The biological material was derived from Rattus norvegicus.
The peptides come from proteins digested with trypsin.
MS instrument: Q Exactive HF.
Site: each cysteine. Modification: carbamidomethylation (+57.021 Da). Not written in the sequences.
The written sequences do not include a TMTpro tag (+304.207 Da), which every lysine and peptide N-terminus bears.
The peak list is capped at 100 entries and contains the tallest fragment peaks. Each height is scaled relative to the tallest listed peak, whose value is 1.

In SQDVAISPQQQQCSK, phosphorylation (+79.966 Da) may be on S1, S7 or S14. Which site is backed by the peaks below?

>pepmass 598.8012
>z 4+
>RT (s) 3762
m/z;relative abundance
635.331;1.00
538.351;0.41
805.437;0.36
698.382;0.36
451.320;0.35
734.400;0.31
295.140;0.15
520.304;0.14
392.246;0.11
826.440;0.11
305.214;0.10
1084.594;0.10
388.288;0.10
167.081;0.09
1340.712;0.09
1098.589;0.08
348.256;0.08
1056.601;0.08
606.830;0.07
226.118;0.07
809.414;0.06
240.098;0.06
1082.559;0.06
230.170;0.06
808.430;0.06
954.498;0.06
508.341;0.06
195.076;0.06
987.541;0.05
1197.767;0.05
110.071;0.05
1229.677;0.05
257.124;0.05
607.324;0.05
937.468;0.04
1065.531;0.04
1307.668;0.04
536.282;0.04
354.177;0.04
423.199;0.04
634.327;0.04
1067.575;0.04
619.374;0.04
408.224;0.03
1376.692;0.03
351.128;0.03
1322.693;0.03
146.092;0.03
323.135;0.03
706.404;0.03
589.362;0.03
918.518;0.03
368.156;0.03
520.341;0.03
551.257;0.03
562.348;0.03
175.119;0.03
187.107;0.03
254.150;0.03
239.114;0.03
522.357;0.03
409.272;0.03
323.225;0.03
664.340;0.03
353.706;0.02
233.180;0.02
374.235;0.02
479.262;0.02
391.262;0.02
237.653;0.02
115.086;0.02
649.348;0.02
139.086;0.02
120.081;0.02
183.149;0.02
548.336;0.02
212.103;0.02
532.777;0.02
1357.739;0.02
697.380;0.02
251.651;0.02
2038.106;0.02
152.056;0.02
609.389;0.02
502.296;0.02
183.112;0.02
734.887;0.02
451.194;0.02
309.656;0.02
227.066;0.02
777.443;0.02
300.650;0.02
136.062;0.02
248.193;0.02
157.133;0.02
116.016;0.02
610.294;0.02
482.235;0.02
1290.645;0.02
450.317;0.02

The site turns out to be S7: SQDVAIS[+79.9663]PQQQQCSK. Take b3 at 635.331, b4 at 734.400 and b5 at 805.437: this evidence fits S7 and not S1. The ions y2 at 538.351, y3 at 698.382 and y4 at 826.440 fit S7 and not S14.

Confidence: confident, 99%
Labelled peaks: 635.331 -> b3, 538.351 -> y2, 805.437 -> b5, 698.382 -> y3, 451.320 -> y1, 734.400 -> b4, 520.304 -> b2, 392.246 -> b1, 826.440 -> y4, 305.214 -> cleaved tag, 1084.594 -> b8-H3PO4, 1340.712 -> b10-H3PO4, 226.118 -> internal-PQ, 809.414 -> y4-NH3, 1082.559 -> y6, 808.430 -> y4-H2O, 954.498 -> y5, 987.541 -> b7-H3PO4, 257.124 -> internal-QQ, 937.468 -> y5-NH3, 1065.531 -> y6-NH3, 1307.668 -> y8, 354.177 -> internal-PQQ, 1376.692 -> y9-H3PO4, 706.404 -> a4, 918.518 -> b6, 520.341 -> y2-H2O, 532.777 -> y6-H2O++, 502.296 -> b2-H2O, 451.194 -> internal-VAIS[+79.9663], 777.443 -> a5, 610.294 -> internal-PQQQQ, 482.235 -> internal-PQQQ, 1290.645 -> y8-NH3